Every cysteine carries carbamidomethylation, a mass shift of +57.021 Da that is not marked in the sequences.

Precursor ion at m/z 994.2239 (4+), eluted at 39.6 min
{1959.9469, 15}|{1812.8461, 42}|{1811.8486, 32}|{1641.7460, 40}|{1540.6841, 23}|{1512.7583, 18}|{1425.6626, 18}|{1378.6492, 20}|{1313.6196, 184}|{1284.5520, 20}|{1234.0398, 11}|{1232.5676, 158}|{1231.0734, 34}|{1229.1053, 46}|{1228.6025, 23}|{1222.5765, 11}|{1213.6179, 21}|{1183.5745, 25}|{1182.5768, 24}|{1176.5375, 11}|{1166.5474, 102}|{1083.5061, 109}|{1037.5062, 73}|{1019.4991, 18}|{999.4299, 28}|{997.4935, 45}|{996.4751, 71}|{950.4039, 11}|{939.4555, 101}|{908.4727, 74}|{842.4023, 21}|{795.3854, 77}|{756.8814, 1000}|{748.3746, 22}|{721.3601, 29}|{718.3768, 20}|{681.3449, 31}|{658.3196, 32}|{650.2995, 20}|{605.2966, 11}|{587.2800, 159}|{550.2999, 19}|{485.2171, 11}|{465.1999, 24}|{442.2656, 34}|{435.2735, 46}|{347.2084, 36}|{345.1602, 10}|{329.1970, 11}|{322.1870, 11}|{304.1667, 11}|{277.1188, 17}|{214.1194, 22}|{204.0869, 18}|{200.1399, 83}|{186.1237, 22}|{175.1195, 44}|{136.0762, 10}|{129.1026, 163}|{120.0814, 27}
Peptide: AFDPLKNQDEINKNVMSAFGLTDDQVSGPPSAPAEDR (fairly confident)
Monoisotopic mass: 3972.8800 Da; Explained intensity: 24%; Protein match: Protein TFG (TFG, Q92734); Neutral mass: 3972.866 Da; Order taken from the database: A1-K13, N14-F19, G20-L21, D24-Q25, P30-S31, P33-D36
Explained peaks: 120.0814: immonium F, 175.1195: y1, 345.1602: int(NVM), 587.2800: y5, 658.3196: y6, 842.4023: y8, 939.4555: y9, 996.4751: y10, 1083.5061: y11, 1182.5768: y12, 1183.5745: y12 M+1, 1231.0734: y24(2+), 1425.6626: y14, 1540.6841: y15, 1641.7460: y16, 1811.8486: y18, 1812.8461: y18 M+1

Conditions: Sample from Homo sapiens. Spectra were acquired by HCD fragmentation.